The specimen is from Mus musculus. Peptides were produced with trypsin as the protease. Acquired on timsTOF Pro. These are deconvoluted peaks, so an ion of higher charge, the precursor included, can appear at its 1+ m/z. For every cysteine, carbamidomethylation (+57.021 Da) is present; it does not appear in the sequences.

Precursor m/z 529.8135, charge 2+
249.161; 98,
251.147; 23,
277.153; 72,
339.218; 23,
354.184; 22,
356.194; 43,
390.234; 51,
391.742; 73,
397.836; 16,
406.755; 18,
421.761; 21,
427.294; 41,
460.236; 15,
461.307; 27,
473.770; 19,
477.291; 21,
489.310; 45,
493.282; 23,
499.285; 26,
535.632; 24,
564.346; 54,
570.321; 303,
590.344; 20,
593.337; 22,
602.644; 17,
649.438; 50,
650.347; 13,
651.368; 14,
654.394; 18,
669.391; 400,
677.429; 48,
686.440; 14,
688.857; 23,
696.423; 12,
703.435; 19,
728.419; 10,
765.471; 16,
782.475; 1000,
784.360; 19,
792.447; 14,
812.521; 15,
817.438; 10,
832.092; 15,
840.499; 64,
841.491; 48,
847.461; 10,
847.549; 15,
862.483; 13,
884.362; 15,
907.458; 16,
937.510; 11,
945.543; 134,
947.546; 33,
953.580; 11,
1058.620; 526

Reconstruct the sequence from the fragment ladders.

The 2+ precursor at m/z 529.8135 corresponds to a neutral mass of 1057.612 Da.

y ladder from the C-terminus, baseline water + proton = 19.018:
y ion 356.194: +337.176 = residues left unassigned
y ion 570.321: +214.127 = a gap that may be L/I + T (this step gives no order)
y ion 669.391: +99.070 = V
y ion 782.475: +113.084 = L/I
y ion 945.543: +163.068 = Y
From the last y ion to the whole peptide (MH+): 113.08 = L/I

From a start of one proton (1.007), the b ions read from the N-terminal end:
b2 277.153: +276.146 = a gap that may be L/I + Y (this step gives no order)
b3 390.234: +113.081 = L/I
b4 489.310: +99.076 = V
b ion 703.435: +214.125 = a gap that may be L/I + T (this step gives no order)
b ion 840.499: +137.064 = H
b ion 953.580: +113.081 = L/I
Step from the final b ion to the whole peptide (MH+ - H2O): 87.03 = S

Sequence with mass gaps: LYLV(214.125 Da)HLS. L = Leu or Ile.

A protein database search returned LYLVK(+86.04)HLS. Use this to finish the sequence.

214.125 = K(+86.04) (calculated 214.132)
The peptide's calculated mass is 1057.617 Da.

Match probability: 0.90
Labelled peaks:
356.194 → y3+
570.321 → y4+
669.391 → y5+
782.475 → y6+
391.742 → y6++
945.543 → y7+
277.153 → b2+
390.234 → b3+
489.310 → b4+
703.435 → b5+
840.499 → b6+
953.580 → b7+
477.291 → b7++
249.161 → a2+
461.307 → a4+
1058.620 → p+
251.147 → HL internal
564.346 → LVK(+86.04)H internal